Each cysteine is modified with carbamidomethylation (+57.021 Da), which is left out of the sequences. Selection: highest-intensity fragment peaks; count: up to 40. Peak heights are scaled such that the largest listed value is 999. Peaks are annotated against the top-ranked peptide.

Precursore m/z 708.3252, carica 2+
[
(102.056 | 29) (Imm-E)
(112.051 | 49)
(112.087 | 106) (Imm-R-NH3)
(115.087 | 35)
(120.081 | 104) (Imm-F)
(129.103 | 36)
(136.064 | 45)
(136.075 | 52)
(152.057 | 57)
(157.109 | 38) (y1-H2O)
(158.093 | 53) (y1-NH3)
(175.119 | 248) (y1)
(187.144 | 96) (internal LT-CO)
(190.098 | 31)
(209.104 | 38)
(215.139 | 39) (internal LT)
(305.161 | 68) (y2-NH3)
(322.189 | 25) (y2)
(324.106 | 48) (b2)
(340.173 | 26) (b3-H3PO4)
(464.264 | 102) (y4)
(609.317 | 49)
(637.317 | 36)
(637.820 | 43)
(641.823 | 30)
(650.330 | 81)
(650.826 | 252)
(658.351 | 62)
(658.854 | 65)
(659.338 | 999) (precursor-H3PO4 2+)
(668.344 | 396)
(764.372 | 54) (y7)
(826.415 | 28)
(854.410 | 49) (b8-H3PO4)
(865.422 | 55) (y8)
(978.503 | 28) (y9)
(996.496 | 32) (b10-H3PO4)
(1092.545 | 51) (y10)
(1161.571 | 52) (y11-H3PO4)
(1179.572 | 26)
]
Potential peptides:
1) RS[Phospho]NLTGNEAAFR (confident, 99%)
Modifications: phosphorylation on S2; Molecular formula: C55H91N20O22P; Theoretical neutral mass: 1414.6354 Da; Mass error: +0.3 ppm; Bonds covered: 7 of 11; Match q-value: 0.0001; Species: Neurospora crassa; Precursor neutral mass: 1414.636 Da

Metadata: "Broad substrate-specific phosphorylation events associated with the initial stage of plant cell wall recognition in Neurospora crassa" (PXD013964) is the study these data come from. The biological material was derived from Neurospora crassa. Conditions of this sample: strain: FGSC 2489; genotype: wild type; medium: Vogel's salts, pre-grown on 2% sucrose; treatment: cellobiose; dose: 0.5%; time: 2 minute; extract: IMAC phosphopeptide enrichment. The digest was prepared with trypsin. Which instrument? Q Exactive.